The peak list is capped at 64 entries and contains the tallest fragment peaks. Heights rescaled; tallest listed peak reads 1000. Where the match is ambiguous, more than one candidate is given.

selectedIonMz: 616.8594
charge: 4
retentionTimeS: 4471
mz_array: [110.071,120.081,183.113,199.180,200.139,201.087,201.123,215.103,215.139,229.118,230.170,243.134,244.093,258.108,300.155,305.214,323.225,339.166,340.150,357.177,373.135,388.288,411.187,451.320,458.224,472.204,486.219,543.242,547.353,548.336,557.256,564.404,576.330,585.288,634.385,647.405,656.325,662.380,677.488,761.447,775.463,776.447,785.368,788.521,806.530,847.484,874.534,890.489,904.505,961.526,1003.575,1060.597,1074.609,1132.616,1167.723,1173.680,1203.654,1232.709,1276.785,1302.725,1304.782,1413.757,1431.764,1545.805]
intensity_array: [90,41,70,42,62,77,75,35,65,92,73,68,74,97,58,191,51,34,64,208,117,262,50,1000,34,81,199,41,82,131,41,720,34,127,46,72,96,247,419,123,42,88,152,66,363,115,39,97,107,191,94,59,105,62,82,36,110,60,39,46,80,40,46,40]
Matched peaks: 451.320: y1 +K[+304.2071], 564.404: y2 +L, 677.488: y3 +L, 806.530: y4 +E, 229.118: b2 +LD, 357.177: b3 +Q, 486.219: b4 +E, 585.288: b5 +V, 656.325: b6 +A, 785.368: b7 +E, 1431.764: b10 +VDK[+304.2071], 1545.805: b11 +N, 788.521: y4-H2O, 339.166: b3-H2O, 340.150: b3-NH3, 1413.757: b10-H2O, 201.123: a2, 458.224: a4, 1232.709: p(2+), 201.087: int AE, 215.103: int VD, 215.139: int IE-CO, 243.134: int IE, 244.093: int DQ, 258.108: int QE, 300.155: int EVA, 373.135: int DQE, 472.204: int DQEV, 547.353: int K[+304.2071]N, 548.336: int DK[+304.2071], 647.405: int VDK[+304.2071], 662.380: int DK[+304.2071]N, 761.447: int VDK[+304.2071]N, 775.463: int DK[+304.2071]NI, 776.447: int EVDK[+304.2071], 305.214: tag ion
Assignment: LDQEVAEVDK[+304.2071]NIELLK[+304.2071]
Reliability: 99%
Chemical formula: C97[13C]14H188N22[15N]4O35 | Intensity explained: 72% | Cleavages seen: 12 of 15 | Source protein: Tumor susceptibility gene 101 protein (Tsg101, Q6IRE4) | Location: 278-293 | Taxon: Rattus norvegicus

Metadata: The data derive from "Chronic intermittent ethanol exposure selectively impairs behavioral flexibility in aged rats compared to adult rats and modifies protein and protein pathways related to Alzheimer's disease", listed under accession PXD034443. The sample material stems from Rattus norvegicus. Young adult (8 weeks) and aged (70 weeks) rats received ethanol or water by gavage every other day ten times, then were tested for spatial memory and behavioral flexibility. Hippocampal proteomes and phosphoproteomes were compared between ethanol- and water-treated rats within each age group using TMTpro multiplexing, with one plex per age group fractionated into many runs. Experimental condition: material: hippocampus; time: young adult (8 weeks old at start); tmt mix: ethanol gavage and water gavage rats; fraction: 17. The peptides result from digestion with trypsin. Tandem mass spectra were obtained on Q Exactive HF.